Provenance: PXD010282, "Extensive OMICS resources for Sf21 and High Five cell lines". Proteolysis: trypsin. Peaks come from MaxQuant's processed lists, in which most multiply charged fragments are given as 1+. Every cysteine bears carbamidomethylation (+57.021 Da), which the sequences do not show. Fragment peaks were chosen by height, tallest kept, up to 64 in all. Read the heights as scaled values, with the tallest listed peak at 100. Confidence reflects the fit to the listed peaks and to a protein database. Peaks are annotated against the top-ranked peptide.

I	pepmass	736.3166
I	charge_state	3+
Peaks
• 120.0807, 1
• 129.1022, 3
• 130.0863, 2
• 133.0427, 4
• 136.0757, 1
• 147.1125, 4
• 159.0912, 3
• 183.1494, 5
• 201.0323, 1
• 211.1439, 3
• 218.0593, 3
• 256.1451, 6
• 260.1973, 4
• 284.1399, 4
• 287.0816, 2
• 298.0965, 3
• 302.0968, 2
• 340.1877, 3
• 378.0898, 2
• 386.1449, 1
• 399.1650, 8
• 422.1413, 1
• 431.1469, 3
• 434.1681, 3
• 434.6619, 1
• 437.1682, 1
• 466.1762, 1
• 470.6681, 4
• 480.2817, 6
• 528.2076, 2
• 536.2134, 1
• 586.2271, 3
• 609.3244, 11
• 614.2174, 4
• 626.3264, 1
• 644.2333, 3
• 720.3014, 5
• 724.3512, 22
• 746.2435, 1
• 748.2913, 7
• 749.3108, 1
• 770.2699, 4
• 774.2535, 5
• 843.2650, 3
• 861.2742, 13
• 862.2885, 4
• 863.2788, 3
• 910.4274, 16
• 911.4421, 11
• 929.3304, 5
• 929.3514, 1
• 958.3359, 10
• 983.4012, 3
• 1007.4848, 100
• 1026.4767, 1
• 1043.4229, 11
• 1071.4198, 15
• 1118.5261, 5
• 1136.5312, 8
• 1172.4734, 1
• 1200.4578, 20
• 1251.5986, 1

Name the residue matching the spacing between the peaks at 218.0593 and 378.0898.
The interval measures 160.0305 and matches cysteine (C) with carbamidomethylation, residue mass 160.0306.

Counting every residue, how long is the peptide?
18 residues long.

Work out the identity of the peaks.
147.11 y1 | 260.20 y2 | 480.28 y4 | 609.32 y5 | 724.35 y6 | 910.43 y7 | 1007.48 y8 | 1136.53 y9 | 218.06 b2 | 378.09 b3 | 614.22 b5 | 774.25 b6 | 861.27 b7 | 431.15 b7++ | 958.34 b8 | 1071.42 b9 | 536.21 b9++ | 1200.46 b10 | 129.10 y1-H2O | 130.09 y1-NH3 | 1118.53 y9-H2O | 843.27 b7-H2O | 422.14 b7-H2O++ | 470.67 b8-H2O++ | 586.23 a5 | 1043.42 a9 | 183.15 internal-PL-CO | 211.14 internal-PL | 256.15 internal-PW-CO | 284.14 internal-PW | 298.10 internal-HC | 302.10 internal-DEG | 340.19 internal-PLE | 399.17 internal-PWD | 528.21 internal-EPWD | 748.29 internal-PWDEGY | 133.04 imm C(cam) | 136.08 imm Y | 159.09 imm W

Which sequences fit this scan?
GCCVHCSPLEPWDEGYLK (99%)

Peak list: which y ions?
y1, y2, y4, y5, y6, y7, y8 and y9.

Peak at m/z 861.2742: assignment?
m/z 861.2742 is labelled b7, which refers to the first 7 residues (GCCVHCS), charge 1+.

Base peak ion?
That peak, m/z 1007.4848, is y8: the last 8 residues (PWDEGYLK), charge 1+.

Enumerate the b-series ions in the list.
b2, b3, b5, b6, b7, b8, b9 and b10.